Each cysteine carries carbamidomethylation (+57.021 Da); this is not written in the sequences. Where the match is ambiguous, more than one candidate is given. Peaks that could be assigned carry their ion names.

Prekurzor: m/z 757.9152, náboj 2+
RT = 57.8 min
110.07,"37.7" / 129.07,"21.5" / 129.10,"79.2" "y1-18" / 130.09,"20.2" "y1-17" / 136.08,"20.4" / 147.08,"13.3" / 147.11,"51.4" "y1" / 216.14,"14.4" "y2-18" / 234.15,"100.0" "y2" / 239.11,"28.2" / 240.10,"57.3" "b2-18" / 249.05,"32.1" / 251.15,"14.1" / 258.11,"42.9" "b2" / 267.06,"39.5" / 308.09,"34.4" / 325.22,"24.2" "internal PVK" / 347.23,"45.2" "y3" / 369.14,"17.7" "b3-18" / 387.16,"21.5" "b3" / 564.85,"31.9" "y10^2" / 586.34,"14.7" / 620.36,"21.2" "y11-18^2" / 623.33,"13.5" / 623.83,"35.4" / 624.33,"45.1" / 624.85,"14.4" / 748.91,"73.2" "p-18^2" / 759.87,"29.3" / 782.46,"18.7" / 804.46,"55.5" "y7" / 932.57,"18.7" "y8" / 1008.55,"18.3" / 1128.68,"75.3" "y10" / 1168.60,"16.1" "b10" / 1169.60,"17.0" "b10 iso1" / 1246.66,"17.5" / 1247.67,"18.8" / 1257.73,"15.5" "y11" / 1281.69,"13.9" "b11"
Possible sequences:
- EQEPVKPNFVISK (confidence 99%)
Formula: C69H111N17O21
Share of listed intensity explained: 64%
Precursor neutral mass: 1513.816 Da
Order not shown by the fragments: E1-Q2, P4-V5, P7-V10

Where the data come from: Saliva collected into 2% pilocarpine-PBS; about 2 µg protein digested in-solution with trypsin in 2 M urea, reduced with TCEP, alkylated with iodoacetamide; nanoflow LC-MS/MS on a Q Exactive; spectral counting (NSAF). Experimental condition: organism: Ixodes scapularis; material: saliva. Cleaved with trypsin. The mass spectrometer was Q Exactive.